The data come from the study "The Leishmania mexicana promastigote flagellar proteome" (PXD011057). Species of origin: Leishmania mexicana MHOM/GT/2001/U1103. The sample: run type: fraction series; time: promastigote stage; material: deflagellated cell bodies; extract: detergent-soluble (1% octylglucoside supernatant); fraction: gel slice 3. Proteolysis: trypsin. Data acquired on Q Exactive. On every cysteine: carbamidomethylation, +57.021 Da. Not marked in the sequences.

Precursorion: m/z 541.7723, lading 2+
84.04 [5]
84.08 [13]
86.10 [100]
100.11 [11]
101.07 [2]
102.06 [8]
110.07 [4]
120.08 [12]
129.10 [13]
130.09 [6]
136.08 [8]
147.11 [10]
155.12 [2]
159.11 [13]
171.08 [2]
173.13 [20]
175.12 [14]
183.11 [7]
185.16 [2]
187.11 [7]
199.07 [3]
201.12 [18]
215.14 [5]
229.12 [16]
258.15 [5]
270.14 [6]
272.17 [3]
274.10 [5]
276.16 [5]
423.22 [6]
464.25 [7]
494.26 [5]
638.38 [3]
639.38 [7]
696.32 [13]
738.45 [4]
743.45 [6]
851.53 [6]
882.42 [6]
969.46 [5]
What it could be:
- LSSVSDAFEK 99%
Theoretical neutral mass: 1081.5292 Da; Matched intensity: 73%; Backbone bonds with an ion: 7 of 9; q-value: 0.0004; Order not shown by the fragments: S3-V4, S5-D6
Marked peaks: y1 = 147.11; y2 = 276.16; y3 = 423.22; y4 = 494.26; y6 = 696.32; y8 = 882.42; y9 = 969.46; b2 = 201.12; y1-H2O = 129.10; y1-NH3 = 130.09; y2-H2O = 258.15; b2-H2O = 183.11; b3-H2O = 270.14; a2 = 173.13; int SV-CO = 159.11; int SV = 187.11; int SDA = 274.10; imm. E-H2O = 84.04; imm. K-NH3 = 84.08; imm. L/I = 86.10; imm. E = 102.06; imm. F = 120.08